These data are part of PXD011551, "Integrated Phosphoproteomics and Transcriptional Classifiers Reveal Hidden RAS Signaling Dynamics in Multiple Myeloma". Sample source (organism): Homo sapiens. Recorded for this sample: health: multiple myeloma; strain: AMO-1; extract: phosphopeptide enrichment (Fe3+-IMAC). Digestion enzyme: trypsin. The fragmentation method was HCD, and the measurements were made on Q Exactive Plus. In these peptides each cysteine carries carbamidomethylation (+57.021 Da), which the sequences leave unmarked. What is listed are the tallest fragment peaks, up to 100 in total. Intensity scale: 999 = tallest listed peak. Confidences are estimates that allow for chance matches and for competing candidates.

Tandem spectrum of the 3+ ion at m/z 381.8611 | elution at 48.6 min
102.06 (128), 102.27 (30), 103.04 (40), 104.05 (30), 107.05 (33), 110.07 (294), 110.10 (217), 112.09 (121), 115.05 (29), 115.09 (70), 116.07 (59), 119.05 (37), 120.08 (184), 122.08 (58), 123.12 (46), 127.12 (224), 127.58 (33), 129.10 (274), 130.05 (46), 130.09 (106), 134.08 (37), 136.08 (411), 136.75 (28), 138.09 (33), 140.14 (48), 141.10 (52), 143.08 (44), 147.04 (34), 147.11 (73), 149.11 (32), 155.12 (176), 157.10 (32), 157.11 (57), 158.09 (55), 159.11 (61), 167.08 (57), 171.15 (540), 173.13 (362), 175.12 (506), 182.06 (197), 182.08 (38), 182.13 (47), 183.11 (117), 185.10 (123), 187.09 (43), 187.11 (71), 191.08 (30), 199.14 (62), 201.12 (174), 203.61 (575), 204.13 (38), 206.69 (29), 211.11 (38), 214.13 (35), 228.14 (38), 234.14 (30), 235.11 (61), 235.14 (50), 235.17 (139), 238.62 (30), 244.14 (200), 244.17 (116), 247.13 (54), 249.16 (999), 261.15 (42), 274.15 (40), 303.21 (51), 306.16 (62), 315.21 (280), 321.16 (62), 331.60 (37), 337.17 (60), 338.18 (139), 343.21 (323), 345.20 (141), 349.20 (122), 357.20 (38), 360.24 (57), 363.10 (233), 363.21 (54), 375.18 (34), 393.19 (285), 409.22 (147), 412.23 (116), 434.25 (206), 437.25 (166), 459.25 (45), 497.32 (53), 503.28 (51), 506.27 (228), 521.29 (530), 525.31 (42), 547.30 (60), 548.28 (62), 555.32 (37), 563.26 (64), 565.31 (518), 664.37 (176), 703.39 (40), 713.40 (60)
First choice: RSVS[+79.9663]LSMRK
Certainty: 0.99
Modified residues: phosphorylation on S4; Molecular formula: C43H83N16O16PS; Calculated mass: 1142.5631 Da; Precursor mass error: -1.4 ppm; Share of listed intensity explained: 21%; Source protein: BCL2/adenovirus E1B 19 kDa protein-interacting protein 3-like (BNIP3L, O60238); Position in protein: 163-171; Neutral mass: 1142.561 Da; Order not shown by the fragments: R1-S2, S4-L5
Ion assignments: 104.05 = immonium M, 112.09 = immonium R-NH3, 129.10 = y1-H2O, 130.09 = y1-NH3, 147.11 = y1, 244.14 = b2, 261.15 = y4++, 303.21 = y2, 315.21 = a3, 343.21 = b3, 349.20 = prec-H3PO4+++, 412.23 = b4-H3PO4, 434.25 = y3, 503.28 = y4-H2O, 521.29 = y4, 525.31 = b5-H3PO4, 703.39 = y6-H3PO4